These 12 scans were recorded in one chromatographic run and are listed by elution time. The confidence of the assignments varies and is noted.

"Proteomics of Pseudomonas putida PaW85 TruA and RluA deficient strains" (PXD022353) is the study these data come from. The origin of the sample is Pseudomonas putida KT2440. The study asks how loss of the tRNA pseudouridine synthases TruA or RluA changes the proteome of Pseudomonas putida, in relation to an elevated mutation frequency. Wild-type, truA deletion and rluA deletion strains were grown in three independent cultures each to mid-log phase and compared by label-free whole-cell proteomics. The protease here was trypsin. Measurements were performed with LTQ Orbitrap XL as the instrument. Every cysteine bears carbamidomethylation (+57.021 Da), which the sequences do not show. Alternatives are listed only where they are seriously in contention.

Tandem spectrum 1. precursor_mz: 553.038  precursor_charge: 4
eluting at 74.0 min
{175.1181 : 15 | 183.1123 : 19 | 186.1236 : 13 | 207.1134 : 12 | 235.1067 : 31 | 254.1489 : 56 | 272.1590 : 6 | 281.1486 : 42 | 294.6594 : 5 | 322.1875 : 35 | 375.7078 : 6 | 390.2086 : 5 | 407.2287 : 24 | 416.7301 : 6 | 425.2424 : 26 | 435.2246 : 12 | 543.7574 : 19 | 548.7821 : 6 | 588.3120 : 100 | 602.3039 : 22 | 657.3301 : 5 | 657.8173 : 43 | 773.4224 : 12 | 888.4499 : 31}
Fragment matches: 390.2086 (y3 +GWK), 588.3120 (y5 +PT), 294.6594 (y5^2+), 773.4224 (y7 +GK), 888.4499 (y8 +D), 602.3039 (y11^2+ +SEV), 657.3301 (y12-H2O^2+), 657.8173 (y12-NH3^2+), 186.1236 (internal-GK)
Candidate: KTKEQYVQSEVDGKPTGWK at M+1
Certainty: 0.90

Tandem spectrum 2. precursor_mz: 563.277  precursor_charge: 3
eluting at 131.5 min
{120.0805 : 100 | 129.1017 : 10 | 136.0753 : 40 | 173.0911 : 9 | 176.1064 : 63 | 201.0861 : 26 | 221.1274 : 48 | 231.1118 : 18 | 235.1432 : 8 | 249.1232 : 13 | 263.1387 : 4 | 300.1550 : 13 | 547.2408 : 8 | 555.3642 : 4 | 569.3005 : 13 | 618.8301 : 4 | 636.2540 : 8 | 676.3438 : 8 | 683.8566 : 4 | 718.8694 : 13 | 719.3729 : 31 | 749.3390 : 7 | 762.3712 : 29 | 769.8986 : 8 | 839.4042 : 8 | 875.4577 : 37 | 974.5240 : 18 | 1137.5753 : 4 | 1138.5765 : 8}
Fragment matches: 676.3438 (y6), 839.4042 (y7 +Y), 636.2540 (b5), 749.3390 (b6 +L), 129.1017 (y1-H2O), 136.0753 (Y immonium)
Candidate: KDYNDLVYLTADEK at M+1
Certainty: 0.70

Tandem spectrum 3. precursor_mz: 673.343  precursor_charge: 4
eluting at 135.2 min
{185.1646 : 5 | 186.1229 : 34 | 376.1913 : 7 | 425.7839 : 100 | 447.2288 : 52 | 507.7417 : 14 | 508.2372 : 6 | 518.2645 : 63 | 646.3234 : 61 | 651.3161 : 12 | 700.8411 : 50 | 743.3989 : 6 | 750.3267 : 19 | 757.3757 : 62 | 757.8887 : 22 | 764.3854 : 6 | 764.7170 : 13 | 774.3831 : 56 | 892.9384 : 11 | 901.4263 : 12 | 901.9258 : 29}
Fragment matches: 376.1913 (y3 +SNR), 447.2288 (y4 +A), 518.2645 (y5 +A), 646.3234 (y6 +Q), 774.3831 (y7 +Q), 901.4263 (b8), 700.8411 (b13^2+), 757.3757 (b14^2+ +I), 892.9384 (b17-H2O^2+)
Candidate: EDRPTSSKPSAPFITSTLQQAASNR at M+1
Certainty: 0.90

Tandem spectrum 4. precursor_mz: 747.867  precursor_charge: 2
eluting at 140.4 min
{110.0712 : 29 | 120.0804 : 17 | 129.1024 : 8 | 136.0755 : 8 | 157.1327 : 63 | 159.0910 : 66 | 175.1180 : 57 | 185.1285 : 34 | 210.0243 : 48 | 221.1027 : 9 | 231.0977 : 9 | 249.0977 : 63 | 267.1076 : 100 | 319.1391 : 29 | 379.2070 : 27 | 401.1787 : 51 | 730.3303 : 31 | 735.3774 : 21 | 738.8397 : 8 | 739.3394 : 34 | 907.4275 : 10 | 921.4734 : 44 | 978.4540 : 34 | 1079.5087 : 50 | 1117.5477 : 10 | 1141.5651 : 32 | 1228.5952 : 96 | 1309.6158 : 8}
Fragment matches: 175.1180 (y1 +R), 379.2070 (y3 +GF), 907.4275 (y8), 978.4540 (y9 +A), 1079.5087 (y10 +T), 1309.6158 (y12 +TE), 185.1285 (b2 +AI), 157.1327 (a2), 738.8397 (precursor-NH3^2+), 120.0804 (F immonium), 739.3394 (precursor-NH3^2+ 13C)
Candidate: AITETADNALDGFR at M+1
Certainty: 0.90

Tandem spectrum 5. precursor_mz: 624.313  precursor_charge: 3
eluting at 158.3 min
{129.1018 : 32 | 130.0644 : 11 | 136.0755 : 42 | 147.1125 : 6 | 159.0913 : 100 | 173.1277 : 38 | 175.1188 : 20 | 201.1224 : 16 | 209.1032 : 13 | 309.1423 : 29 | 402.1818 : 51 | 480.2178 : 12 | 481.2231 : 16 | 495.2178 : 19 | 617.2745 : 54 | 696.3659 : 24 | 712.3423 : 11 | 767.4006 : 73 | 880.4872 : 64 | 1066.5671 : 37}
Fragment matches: 175.1188 (y1 +R), 696.3659 (y6), 767.4006 (y7 +A), 880.4872 (y8 +I), 1066.5671 (y9 +W), 209.1032 (b2 +HA), 480.2178 (b5 +AAE), 617.2745 (b6 +H), 309.1423 (b6^2+), 402.1818 (b7^2+ +W), 495.2178 (b8^2+ +W), 136.0755 (Y immonium), 159.0913 (W immonium)
Candidate: HAAAEHWWIASYSALR at M+2
Certainty: 0.99

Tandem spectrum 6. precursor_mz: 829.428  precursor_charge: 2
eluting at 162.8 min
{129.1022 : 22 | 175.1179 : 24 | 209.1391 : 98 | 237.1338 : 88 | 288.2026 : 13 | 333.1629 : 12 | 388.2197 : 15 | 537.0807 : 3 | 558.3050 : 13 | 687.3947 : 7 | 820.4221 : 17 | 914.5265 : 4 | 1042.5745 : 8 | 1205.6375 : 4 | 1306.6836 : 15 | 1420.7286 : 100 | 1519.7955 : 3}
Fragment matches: 175.1179 (y1 +R), 687.3947 (y5), 1042.5745 (y8 +QQV), 1205.6375 (y9 +Y), 1306.6836 (y10 +T), 1420.7286 (y11 +N), 1519.7955 (y12 +V), 237.1338 (b2 +HV), 333.1629 (b3-H2O), 209.1391 (a2), 820.4221 (precursor-NH3^2+)
Candidate: HVNTYQQVWNLVR at M+1
Certainty: 0.90

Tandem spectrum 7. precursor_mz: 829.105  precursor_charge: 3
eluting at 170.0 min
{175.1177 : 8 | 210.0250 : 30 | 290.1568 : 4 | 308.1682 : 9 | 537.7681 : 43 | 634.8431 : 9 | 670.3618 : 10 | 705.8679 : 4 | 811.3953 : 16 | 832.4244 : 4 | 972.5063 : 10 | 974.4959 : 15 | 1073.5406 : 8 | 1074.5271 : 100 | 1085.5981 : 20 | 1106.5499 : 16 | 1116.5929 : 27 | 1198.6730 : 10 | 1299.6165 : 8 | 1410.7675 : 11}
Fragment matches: 175.1177 (y1 +R), 1074.5271 (y10), 537.7681 (y10^2+), 974.4959 (y19^2+), 634.8431 (b12^2+), 670.3618 (b13^2+ +A), 1410.7675 (b14 +A)
Candidate: LIRPGM[+15.9949]SVIDLGAAPGGWSQVTSR at M+1
Certainty: 0.30
Runners-up: IIRPGM[+15.9949]SVIDLGAAPGGWSQVTSR at M+1 - 0.30

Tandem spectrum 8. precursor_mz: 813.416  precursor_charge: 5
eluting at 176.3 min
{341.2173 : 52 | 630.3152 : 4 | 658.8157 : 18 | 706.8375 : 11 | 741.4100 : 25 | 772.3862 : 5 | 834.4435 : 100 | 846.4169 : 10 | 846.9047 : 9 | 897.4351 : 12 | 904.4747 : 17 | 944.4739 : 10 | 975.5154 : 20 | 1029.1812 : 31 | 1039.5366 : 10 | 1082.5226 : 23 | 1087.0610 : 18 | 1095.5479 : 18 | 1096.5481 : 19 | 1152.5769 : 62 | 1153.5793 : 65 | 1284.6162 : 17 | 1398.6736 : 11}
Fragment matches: 1082.5226 (y9), 658.8157 (y11^2+ +PH), 846.4169 (y14^2+ +VFE), 944.4739 (y16^2+ +PV), 1029.1812 (y29^3+), 741.4100 (b6), 904.4747 (b7 +Y), 975.5154 (b8 +A), 1087.0610 (b21^2+)
Candidate: KLLEEQYAPSLVVGHHADGGAPVVFEPHPTYDNLFGR at M+3
Certainty: 0.60

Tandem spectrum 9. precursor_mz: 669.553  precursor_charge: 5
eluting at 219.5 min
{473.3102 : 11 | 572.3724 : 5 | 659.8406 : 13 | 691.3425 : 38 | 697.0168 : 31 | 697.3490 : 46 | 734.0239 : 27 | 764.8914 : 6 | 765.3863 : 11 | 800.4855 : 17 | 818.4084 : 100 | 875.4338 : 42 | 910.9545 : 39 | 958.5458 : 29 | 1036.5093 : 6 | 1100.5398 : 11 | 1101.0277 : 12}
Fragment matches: 473.3102 (y4), 572.3724 (y5 +V), 800.4855 (y7 +DL), 958.5458 (y9 +SA), 1036.5093 (b18^2+), 691.3425 (b18^3+), 1100.5398 (b19^2+ +Q), 734.0239 (b19^3+)
Candidate: KLDPNLDHESPLHELFADQLASADLVVLNK at M+2
Certainty: 0.55

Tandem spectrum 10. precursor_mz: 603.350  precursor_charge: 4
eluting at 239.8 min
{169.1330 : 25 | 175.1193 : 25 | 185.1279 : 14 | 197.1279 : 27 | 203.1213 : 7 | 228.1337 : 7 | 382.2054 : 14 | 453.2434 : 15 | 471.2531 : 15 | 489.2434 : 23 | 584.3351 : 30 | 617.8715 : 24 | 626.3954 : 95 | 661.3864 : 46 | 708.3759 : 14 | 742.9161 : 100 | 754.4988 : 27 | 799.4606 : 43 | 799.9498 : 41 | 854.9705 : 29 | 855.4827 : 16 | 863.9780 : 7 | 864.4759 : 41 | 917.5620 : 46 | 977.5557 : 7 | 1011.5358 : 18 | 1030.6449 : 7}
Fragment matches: 175.1193 (y1 +R), 626.3954 (y6), 754.4988 (y7 +K), 917.5620 (y8 +Y), 1030.6449 (y9 +I), 617.8715 (y11^2+ +GF), 661.3864 (y12^2+ +S), 742.9161 (y13^2+ +Y), 799.4606 (y14^2+ +I), 185.1279 (b2 +IA), 471.2531 (b6), 584.3351 (b7 +L), 854.9705 (y15-NH3^2+), 453.2434 (b6-H2O), 228.1337 (internal-VQ)
Candidate: IAAGASLVQIYSGFIYKGPALIR at M+2
Certainty: 0.98

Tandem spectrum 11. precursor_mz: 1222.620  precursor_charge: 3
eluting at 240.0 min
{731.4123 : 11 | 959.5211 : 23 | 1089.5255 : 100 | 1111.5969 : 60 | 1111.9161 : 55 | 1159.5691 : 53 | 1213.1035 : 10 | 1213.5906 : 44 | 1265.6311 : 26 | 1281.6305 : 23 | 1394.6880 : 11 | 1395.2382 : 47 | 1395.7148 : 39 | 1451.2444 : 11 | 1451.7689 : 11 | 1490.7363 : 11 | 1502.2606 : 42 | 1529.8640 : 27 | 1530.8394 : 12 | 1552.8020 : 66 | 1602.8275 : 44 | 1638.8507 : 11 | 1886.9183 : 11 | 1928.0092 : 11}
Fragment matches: 1281.6305 (y25^2+), 1395.2382 (y27^2+ +NL), 1451.7689 (y28^2+ +L), 1502.2606 (y29^2+ +T), 1552.8020 (y30^2+ +T), 1638.8507 (y32^2+ +AT)
Candidate: AGFNATTTLNLN[+0.9840]DFGIKGPGATSQTLDLDISVEGVK
Certainty: 0.25
Runners-up: AGFNATTTLNLNDFGIKGPGATSQ[+0.9840]TLDLDISVEGVK - 0.10; AGFNATTTLN[+0.9840]LNDFGIKGPGATSQTLDLDISVEGVK - 0.10

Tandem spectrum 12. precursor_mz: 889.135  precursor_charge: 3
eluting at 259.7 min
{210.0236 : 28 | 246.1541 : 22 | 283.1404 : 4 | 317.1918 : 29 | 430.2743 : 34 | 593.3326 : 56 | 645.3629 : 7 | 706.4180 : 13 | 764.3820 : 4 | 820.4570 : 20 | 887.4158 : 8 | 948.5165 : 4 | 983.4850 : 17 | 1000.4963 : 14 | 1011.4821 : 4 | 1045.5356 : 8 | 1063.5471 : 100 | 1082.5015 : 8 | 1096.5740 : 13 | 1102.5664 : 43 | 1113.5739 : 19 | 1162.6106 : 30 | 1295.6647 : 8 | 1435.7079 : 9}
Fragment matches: 246.1541 (y2 +AR), 317.1918 (y3 +A), 430.2743 (y4 +L), 593.3326 (y5 +Y), 706.4180 (y6 +L), 820.4570 (y7 +N), 948.5165 (y8 +Q), 1063.5471 (y9 +D), 1162.6106 (y10 +V), 1435.7079 (y13 +SDA), 1045.5356 (y9-H2O)
Candidate: LNGM[+15.9949]GLSDVLIVSDAVDQNLYLAAR at M+2
Certainty: 0.75
Runners-up: LN[+0.9840]GM[+15.9949]GLSDVLIVSDAVDQNLYLAAR at M+1 - 0.15